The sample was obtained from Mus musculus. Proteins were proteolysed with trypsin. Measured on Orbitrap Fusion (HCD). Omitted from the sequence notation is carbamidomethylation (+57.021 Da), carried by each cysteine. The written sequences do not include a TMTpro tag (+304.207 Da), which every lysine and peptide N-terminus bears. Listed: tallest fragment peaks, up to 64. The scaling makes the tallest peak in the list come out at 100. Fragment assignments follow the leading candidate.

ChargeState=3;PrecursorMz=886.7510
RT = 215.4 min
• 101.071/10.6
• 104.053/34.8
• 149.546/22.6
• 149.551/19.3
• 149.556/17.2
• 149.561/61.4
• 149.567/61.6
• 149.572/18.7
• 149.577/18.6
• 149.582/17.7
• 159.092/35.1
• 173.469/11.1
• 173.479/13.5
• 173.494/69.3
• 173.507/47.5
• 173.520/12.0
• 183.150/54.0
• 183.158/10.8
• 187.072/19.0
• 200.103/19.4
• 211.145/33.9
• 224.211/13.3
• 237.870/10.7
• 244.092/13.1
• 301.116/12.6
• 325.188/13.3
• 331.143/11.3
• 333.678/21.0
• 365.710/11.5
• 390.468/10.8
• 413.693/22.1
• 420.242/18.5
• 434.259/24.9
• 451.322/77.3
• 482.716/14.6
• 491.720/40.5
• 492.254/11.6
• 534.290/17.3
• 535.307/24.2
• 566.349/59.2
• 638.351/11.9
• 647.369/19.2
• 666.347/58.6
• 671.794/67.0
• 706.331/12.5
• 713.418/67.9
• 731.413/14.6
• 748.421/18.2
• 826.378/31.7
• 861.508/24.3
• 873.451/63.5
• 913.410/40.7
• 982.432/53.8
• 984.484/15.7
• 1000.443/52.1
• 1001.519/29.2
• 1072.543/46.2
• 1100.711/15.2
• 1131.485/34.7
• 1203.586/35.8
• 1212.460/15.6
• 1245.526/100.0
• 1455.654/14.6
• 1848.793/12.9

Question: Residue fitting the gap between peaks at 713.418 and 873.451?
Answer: The gap comes to 160.033. The residue that fits is cysteine (C) with carbamidomethylation, residue mass 160.031.

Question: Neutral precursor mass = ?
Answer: 2657.231 Da. Working: subtract the proton mass 1.00728 from the m/z, then multiply by 3.

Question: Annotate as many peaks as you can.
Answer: 451.322 -> y1 +K, 566.349 -> y2 +D, 713.418 -> y3 +F, 873.451 -> y4 +C, 1072.543 -> y6 +AQ, 1203.586 -> y7 +M, 434.259 -> b1 +E, 535.307 -> b2 +T, 666.347 -> b3 +M, 826.378 -> b4 +C, 913.410 -> b5 +S, 1000.443 -> b6 +S, 1131.485 -> b7 +M, 1245.526 -> b8 +N, 1455.654 -> b10 +PI, 984.484 -> y5-NH3, 492.254 -> y5-H2O++, 982.432 -> b6-H2O, 638.351 -> a3, 183.150 -> int(PI-CO), 200.103 -> int(AQ), 211.145 -> int(PI), 325.188 -> int(NPI), 331.143 -> int(MAQ), 101.071 -> Q immonium, 104.053 -> M immonium

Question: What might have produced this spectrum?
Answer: ETMCSSMNPIMAQCFDK, probability 0.99